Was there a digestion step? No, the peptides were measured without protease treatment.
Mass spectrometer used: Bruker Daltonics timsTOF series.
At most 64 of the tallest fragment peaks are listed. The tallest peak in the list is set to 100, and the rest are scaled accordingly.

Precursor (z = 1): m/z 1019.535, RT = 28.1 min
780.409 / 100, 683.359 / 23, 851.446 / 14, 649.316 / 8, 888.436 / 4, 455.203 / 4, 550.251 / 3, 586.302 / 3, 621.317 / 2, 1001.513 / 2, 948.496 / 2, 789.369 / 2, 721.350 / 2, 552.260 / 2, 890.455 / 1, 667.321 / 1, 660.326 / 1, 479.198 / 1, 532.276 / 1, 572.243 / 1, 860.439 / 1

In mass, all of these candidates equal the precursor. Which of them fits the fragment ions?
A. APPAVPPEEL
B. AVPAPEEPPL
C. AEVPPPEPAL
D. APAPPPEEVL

Candidate D: APAPPPEEVL. Looking at matched b and y ions, we get 4 for A, 2 for B, 2 for C and 8 for D.

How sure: confident, 99%
Peak annotations: 455.203 int PEEV; 550.251 int PPPEE; 552.260 int PPEEV; 586.302 y5; 649.316 int PPPEEV; 660.326 b7; 683.359 y6; 780.409 y7; 789.369 b8; 851.446 y8; 860.439 a9; 888.436 b9; 948.496 y9; 1001.513 precursor-H2O